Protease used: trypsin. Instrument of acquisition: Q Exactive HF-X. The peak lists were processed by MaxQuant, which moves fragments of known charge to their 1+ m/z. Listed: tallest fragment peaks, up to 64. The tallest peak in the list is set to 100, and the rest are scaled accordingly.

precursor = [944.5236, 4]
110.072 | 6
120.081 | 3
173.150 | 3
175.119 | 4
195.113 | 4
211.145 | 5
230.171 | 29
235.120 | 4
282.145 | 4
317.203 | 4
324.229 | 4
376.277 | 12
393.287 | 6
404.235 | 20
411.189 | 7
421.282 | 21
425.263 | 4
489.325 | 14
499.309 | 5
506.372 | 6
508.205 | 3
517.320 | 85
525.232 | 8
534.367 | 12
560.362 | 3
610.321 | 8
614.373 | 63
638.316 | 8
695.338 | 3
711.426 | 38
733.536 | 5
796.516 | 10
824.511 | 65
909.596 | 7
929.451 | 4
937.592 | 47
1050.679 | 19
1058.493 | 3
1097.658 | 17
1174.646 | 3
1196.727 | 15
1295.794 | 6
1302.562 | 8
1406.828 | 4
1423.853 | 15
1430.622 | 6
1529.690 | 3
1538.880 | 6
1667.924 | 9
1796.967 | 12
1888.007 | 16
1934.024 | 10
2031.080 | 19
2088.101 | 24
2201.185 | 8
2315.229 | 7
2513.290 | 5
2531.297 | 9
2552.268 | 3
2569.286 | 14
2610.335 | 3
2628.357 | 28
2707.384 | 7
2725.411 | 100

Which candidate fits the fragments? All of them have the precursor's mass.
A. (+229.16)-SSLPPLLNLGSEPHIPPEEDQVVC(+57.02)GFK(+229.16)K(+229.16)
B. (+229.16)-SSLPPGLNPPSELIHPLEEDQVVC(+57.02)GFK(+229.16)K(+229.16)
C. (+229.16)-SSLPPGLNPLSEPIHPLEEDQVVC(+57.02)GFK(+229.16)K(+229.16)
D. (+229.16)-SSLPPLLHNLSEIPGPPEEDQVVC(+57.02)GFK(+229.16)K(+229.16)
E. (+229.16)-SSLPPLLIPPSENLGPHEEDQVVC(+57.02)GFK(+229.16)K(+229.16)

Candidate E: (+229.16)-SSLPPLLIPPSENLGPHEEDQVVC(+57.02)GFK(+229.16)K(+229.16).

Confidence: secure
Matched peaks: 376.277 -> y1 | 733.536 -> y2 | 1097.658 -> y5 | 1196.727 -> y6 | 1295.794 -> y7 | 1423.853 -> y8 | 1538.880 -> y9 | 1667.924 -> y10 | 1796.967 -> y11 | 1934.024 -> y12 | 2031.080 -> y13 | 2088.101 -> y14 | 2201.185 -> y15 | 2315.229 -> y16 | 2531.297 -> y18 | 2628.357 -> y19 | 2725.411 -> y20 | 317.203 -> b1 | 404.235 -> b2 | 517.320 -> b3 | 614.373 -> b4 | 711.426 -> b5 | 824.511 -> b6 | 937.592 -> b7 | 1050.679 -> b8 | 1406.828 -> y8-17 | 2513.290 -> y18-18 | 2610.335 -> y19-18 | 2707.384 -> y20-18 | 499.309 -> b3-18 | 489.325 -> a3 | 796.516 -> a6 | 909.596 -> a7 | 195.113 -> int(PP) | 211.145 -> int(LP) | 235.120 -> int(PH) | 282.145 -> int(PPS) | 324.229 -> int(PLL) | 411.189 -> int(PPSE) | 421.282 -> int(LPPL) | 525.232 -> int(PPSEN) | 534.367 -> int(PPLLI) | 638.316 -> int(PPSENL) | 110.072 -> immonium H | 120.081 -> immonium F | 230.171 -> whole tag